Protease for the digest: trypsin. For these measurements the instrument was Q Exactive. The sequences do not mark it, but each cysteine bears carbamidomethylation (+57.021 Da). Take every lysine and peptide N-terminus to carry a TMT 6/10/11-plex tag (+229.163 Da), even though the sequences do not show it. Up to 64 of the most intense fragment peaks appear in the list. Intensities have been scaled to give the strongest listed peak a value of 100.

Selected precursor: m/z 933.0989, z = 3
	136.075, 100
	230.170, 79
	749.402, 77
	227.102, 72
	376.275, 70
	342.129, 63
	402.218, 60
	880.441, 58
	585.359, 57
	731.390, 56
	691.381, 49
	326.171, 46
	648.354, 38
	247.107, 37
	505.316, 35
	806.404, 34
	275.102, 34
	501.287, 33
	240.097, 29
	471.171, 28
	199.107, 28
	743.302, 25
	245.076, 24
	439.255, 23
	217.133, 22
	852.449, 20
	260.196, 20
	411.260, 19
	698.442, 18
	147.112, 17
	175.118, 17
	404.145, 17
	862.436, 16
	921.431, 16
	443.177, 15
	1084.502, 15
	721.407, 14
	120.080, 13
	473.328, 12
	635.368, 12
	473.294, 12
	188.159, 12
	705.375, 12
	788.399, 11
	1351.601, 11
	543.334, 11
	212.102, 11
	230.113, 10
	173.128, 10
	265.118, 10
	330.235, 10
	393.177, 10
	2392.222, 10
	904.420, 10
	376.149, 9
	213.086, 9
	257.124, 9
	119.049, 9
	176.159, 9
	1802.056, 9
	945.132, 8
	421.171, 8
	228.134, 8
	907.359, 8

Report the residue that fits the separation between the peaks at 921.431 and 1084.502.
The residue mass of tyrosine (Y) is 163.063, which matches the gap of 163.071.

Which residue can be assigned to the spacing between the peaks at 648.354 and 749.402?
Delta = 101.048; match: threonine (T) (residue mass 101.048).

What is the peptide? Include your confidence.
GDVFTMPEDEYTVYDDGEEK (0.99)

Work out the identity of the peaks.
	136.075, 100 [Y immonium]
	230.170, 79 [cleaved tag]
	749.402, 77 [b5+]
	227.102, 72 [internal-PE]
	376.275, 70 [y1+]
	342.129, 63 [internal-PED]
	402.218, 60 [b2+]
	880.441, 58 [b6+]
	585.359, 57 [unknown]
	731.390, 56 [b5-H2O+]
	691.381, 49 [y4+]
	326.171, 46 [unknown]
	648.354, 38 [b4+]
	247.107, 37 [internal-YT-H2O]
	505.316, 35 [y2+]
	806.404, 34 [y5+]
	275.102, 34 [unknown]
	501.287, 33 [b3+]
	240.097, 29 [unknown]
	471.171, 28 [internal-PEDE]
	199.107, 28 [internal-PE-CO]
	743.302, 25 [unknown]
	245.076, 24 [internal-ED]
	439.255, 23 [unknown]
	217.133, 22 [unknown]
	852.449, 20 [a6+]
	260.196, 20 [unknown]
	411.260, 19 [unknown]
	698.442, 18 [unknown]
	147.112, 17 [unknown]
	175.118, 17 [unknown]
	404.145, 17 [unknown]
	862.436, 16 [b6-H2O+]
	921.431, 16 [y6+]
	443.177, 15 [unknown]
	1084.502, 15 [y7+]
	721.407, 14 [a5+]
	120.080, 13 [F immonium]
	473.328, 12 [unknown]
	635.368, 12 [unknown]
	473.294, 12 [a3+]
	188.159, 12 [unknown]
	705.375, 12 [unknown]
	788.399, 11 [y5-H2O+]
	1351.601, 11 [unknown]
	543.334, 11 [unknown]
	212.102, 11 [unknown]
	230.113, 10 [unknown]
	173.128, 10 [unknown]
	265.118, 10 [internal-YT]
	330.235, 10 [unknown]
	393.177, 10 [unknown]
	2392.222, 10 [unknown]
	904.420, 10 [unknown]
	376.149, 9 [unknown]
	213.086, 9 [unknown]
	257.124, 9 [unknown]
	119.049, 9 [unknown]
	176.159, 9 [unknown]
	1802.056, 9 [unknown]
	945.132, 8 [unknown]
	421.171, 8 [unknown]
	228.134, 8 [unknown]
	907.359, 8 [unknown]

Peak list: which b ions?
b2, b3, b4, b5 and b6.

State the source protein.
Vitronectin (VTN, P04004), residues 65 to 84.